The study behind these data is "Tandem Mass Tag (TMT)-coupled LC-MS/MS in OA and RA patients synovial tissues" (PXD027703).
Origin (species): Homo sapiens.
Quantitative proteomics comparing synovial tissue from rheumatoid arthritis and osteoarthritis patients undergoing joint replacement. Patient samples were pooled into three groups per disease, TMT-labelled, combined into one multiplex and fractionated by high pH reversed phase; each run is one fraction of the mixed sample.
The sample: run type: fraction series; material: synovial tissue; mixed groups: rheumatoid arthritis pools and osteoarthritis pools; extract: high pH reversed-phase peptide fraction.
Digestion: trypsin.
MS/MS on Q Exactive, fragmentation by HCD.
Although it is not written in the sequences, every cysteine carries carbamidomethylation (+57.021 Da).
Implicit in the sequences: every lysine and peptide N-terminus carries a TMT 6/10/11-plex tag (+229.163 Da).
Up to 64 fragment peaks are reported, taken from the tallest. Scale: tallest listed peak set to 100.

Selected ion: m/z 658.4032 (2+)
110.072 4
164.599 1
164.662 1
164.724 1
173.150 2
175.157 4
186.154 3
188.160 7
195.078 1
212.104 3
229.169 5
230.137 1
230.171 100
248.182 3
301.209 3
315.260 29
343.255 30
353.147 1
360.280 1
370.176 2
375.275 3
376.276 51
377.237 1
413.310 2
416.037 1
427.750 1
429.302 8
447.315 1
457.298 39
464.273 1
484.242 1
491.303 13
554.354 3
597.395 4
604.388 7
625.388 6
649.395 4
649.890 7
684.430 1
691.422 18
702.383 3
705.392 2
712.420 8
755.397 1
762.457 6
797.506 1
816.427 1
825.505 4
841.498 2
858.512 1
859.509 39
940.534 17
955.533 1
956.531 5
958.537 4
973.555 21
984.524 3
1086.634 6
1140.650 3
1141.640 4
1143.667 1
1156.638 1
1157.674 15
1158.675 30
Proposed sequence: INPASLDK (0.99)
Monoisotopic mass: 1314.7913 Da
Precursor mass error: +0.4 ppm
Backbone bonds with an ion: 7 of 7
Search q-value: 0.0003
Source protein: Scavenger receptor cysteine-rich type 1 protein M130 (CD163, Q86VB7)
Location: 875-882
Interpreted peaks:
212.104,internal-NP
230.171,whole tag
315.260,a1
343.255,b1
370.176,internal-NPAS
376.276,y1
429.302,a2
457.298,b2
484.242,internal-PASLD
491.303,y2
554.354,b3
597.395,a4
604.388,y3
625.388,b4
649.395,prec-18(2+)
649.890,prec-17(2+)
684.430,a5
691.422,y4
712.420,b5
762.457,y5
797.506,a6
825.505,b6
841.498,y6-18
859.509,y6
940.534,b7
956.531,y7-17
973.555,y7